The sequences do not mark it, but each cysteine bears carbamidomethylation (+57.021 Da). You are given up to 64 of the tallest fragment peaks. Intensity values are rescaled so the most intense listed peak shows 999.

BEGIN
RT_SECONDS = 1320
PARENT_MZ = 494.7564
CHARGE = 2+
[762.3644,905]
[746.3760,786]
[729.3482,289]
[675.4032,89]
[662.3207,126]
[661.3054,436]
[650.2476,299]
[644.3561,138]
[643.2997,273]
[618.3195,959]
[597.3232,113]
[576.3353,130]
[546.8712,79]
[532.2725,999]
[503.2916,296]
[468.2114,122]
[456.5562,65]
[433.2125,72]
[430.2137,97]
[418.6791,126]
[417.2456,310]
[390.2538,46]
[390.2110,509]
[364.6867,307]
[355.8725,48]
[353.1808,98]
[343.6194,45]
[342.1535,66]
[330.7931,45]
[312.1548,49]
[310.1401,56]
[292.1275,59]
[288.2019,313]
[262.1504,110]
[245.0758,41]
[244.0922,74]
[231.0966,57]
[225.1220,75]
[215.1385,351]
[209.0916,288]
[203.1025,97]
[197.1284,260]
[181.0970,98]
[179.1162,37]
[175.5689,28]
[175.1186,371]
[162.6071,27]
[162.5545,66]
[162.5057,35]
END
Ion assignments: 175.12 y1+ +R; 262.15 y2+ +S; 390.21 y3+ +Q; 503.29 y4+ +I; 618.32 y5+ +D; 746.38 y6+ +Q; 729.35 y6-NH3+; 364.69 y6-H2O++; 225.12 b2-H2O+; 353.18 b3-H2O+; 468.21 b4-H2O+; 215.14 a2+; 244.09 internal QD
Possible identities:
1. ELQDIQSR (confidence 95%)
2. ELQDLQSR (confidence 5%)
The I/L forms fit the peaks equally well.
Modified residues: none; Formula: C40H69N13O16; Monoisotopic mass: 987.4985 Da; Mass error: -0.3 ppm; Share of listed intensity explained: 42%; Order taken from the database: E1-L2

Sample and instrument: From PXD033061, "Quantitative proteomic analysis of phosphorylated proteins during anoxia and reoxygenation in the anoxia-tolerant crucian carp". Sample: Carassius carassius. Sample conditions: material: brain; extract: phosphopeptides (TiO2 enrichment). Digestion was done with trypsin. Spectrometer: Q Exactive.